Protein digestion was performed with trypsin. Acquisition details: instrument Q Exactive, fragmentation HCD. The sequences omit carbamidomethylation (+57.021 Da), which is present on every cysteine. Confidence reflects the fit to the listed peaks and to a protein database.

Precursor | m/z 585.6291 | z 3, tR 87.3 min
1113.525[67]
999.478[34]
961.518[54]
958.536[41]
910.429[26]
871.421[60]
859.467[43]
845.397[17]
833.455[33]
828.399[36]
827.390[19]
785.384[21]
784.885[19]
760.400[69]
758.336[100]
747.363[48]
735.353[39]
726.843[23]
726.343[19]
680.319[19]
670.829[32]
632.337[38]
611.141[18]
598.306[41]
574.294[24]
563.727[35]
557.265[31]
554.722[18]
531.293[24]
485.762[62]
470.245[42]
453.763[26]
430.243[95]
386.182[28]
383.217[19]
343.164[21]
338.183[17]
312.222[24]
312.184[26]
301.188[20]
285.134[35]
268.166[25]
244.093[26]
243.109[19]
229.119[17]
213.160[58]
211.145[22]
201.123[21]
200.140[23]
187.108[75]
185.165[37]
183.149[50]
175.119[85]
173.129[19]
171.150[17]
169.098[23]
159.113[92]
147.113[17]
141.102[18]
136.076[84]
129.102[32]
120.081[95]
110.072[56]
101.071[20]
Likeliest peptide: VSVENINQLCQSAHR
Est. probability: 90%
Close rivals: none in contention
Elemental formula: C71H119N25O25S
Theoretical neutral mass: 1753.8530 Da
Precursor mass error: +7.1 ppm
Share of listed intensity explained: 41%
Bond coverage: 12 of 14
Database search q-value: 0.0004
Protein: Anamorsin (CIAPIN1, Q5ZJA2)
Residues: 42-56
Protein's organism: Gallus gallus
Annotation:
ion	m/z
y6	758.336
a2	159.113
y1	175.119
b2	187.108
y9	1113.525
y7	871.421
immonium H	110.072
y4	470.245
y5	598.306
y12++	735.353
y14++	828.399
y8	999.478
y11++	670.829
y9++	557.265
b3-H2O	268.166
b2-H2O	169.098
y12-NH3++	726.843
y13++ 13C	785.384
internal VEN	343.164
immonium Q	101.071
y3	383.217
y13++	784.885
y12-H2O++	726.343
Probable co-eluting peptide: FHTPQSFYDTTPTGR, 3+, precursor 585.61. Ions: b2 285.134, b3 386.182, y4 430.243, y5 531.293, y6 632.337, y7 747.363, b7 845.397, y8 910.429